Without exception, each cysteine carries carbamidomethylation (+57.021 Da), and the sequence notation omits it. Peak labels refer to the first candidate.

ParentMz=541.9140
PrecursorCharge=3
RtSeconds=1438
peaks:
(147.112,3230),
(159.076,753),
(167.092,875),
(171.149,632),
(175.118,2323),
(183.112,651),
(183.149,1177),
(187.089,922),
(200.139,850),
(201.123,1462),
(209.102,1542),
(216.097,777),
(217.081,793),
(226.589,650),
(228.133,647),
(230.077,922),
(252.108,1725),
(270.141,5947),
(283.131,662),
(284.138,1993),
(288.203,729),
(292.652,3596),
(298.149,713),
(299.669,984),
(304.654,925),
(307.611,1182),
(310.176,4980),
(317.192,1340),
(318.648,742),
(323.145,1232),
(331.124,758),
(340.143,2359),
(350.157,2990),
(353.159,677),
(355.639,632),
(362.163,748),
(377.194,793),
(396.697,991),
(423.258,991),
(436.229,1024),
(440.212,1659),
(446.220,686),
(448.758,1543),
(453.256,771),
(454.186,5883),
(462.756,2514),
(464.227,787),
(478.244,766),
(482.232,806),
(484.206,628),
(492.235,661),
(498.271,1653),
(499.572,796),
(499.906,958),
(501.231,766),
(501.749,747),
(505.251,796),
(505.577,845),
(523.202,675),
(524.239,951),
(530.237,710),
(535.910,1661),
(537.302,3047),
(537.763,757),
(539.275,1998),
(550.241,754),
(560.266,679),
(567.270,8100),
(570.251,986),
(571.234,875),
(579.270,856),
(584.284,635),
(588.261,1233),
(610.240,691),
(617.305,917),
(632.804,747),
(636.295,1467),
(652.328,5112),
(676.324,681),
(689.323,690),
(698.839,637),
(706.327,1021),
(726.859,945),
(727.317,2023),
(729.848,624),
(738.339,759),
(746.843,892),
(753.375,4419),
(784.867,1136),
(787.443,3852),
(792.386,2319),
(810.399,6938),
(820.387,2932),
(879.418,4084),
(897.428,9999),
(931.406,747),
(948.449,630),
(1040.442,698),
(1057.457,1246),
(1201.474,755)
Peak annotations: 147.112 y(1); 310.176 y(2); 423.258 y(3); 537.302 y(4); 652.328 y(5); 753.375 y(6); 377.194 y(6)^2; 810.399 y(7); 897.428 y(8); 1057.457 y(9); 746.843 y(13)^2; 340.143 b(3); 454.186 b(4); 567.270 b(5); 284.138 b(5)^2; 1201.474 b(11); 792.386 y(7)-H2O; 396.697 y(7)-H2O^2; 879.418 y(8)-H2O; 440.212 y(8)-H2O^2; 1040.442 y(9)-NH3; 550.241 b(5)-NH3; 355.639 b(6)-NH3^2; 539.275 a(5); 535.910 precursor-H2O^3; 159.076 int(GT); 200.139 int(NL-CO); 209.102 int(AH); 217.081 int(TD); 228.133 int(NL); 230.077 int(DN); 252.108 int(HN); 323.145 int(AHN); 331.124 int(TDN); 436.229 int(AHNL)
Potential peptides: {"MAHNLCSGTDNIYK": "near certain, 99%"}
PTMs: only the fixed ones
Precursor mass error: +1.3 ppm
Backbone bonds with an ion: 12 of 13
Order not fixed by the main ion series: A2-H3

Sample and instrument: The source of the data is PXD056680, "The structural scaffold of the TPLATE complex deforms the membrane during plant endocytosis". Source species: Arabidopsis thaliana. Proteins were cut into peptides with trypsin.